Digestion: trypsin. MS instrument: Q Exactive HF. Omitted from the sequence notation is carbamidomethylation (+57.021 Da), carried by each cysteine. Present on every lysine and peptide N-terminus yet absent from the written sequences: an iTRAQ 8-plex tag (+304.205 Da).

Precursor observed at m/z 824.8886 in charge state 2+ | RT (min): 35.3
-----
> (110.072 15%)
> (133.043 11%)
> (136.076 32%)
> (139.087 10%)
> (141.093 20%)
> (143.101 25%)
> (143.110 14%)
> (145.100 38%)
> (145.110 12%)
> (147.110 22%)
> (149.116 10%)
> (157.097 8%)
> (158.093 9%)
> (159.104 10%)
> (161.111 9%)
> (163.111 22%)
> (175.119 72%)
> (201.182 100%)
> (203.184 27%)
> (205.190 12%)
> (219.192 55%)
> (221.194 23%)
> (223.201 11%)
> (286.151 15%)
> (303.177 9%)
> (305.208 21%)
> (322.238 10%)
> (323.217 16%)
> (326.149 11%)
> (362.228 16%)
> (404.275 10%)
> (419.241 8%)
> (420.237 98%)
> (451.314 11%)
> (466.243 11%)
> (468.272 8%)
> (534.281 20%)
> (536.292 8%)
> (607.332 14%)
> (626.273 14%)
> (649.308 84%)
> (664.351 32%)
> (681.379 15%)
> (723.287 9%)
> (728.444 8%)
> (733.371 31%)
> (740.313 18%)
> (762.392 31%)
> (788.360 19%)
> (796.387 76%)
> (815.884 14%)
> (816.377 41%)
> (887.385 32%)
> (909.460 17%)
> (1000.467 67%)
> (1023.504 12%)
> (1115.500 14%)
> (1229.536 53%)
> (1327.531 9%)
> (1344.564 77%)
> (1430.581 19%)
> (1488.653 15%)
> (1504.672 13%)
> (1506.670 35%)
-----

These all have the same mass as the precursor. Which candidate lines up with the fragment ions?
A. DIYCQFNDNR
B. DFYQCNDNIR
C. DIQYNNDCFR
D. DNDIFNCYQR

Option D, DNDIFNCYQR.

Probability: 99%
Fragment annotation: 420.237: b(1) | 649.308: b(3) | 175.119: y(1) | 1000.467: y(7) | 1229.536: y(9) | 816.377: prec-NH3 2+ | 887.385: y(6) | 136.076: immonium Y | 762.392: b(4) | 534.281: b(2) | 740.313: y(5) | 909.460: b(5) | 286.151: y(2)-NH3 | 815.884: prec-H2O 2+ | 1115.500: y(8) | 626.273: y(4) | 1023.504: b(6) | 466.243: y(3) | 133.043: immonium C(cam) | 723.287: y(5)-NH3 | 158.093: y(1)-NH3 | 303.177: y(2)